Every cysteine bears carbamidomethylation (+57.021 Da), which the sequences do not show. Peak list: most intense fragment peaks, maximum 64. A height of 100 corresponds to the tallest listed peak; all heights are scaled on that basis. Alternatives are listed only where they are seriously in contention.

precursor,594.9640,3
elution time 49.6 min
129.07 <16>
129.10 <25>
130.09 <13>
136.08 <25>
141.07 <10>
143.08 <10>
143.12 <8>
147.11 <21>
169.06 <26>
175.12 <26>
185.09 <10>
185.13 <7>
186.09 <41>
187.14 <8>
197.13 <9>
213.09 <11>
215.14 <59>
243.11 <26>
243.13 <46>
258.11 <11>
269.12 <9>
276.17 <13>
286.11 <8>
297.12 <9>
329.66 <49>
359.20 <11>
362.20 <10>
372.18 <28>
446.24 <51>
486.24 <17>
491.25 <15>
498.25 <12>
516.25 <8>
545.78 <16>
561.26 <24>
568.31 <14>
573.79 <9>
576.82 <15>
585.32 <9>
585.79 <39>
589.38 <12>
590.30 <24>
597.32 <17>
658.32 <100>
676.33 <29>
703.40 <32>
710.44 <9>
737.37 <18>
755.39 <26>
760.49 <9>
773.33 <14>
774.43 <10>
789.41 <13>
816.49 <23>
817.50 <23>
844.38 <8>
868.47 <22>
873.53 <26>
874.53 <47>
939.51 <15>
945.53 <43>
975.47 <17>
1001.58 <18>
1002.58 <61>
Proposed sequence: NFVHVSALAADPDSPSR [almost certain]
Mods: none
Monoisotopic mass: 1781.8697 Da
Mass error: +0.3 ppm
Intensity explained: 28%
From protein: NADH dehydrogenase (Ubiquinone) (NDA, D7FUY2)
Protein's organism: Ectocarpus siliculosus
Neutral mass: 1781.870 Da
Stretches of unproven order: N1-H4, S6-A7, A10-D11, P15-S16
Explained peaks:
  175.12 y1
  359.20 y3
  446.24 y4
  561.26 y5
  658.32 y6
  329.66 y6^2
  844.38 y8
  498.25 b4
  597.32 b5
  755.39 b7
  868.47 b8
  939.51 b9
  737.37 b7-18
  258.11 int(AAD)

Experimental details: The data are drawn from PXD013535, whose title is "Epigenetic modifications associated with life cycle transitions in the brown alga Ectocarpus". Sample: Ectocarpus siliculosus. Recorded for this sample: strain: Ec32; material: histones from isolated nuclei; extract: acid-extracted histones, SDS-PAGE gel band, protease digest. Proteolysis was carried out with trypsin. Acquisition: HCD on Q Exactive HF-X.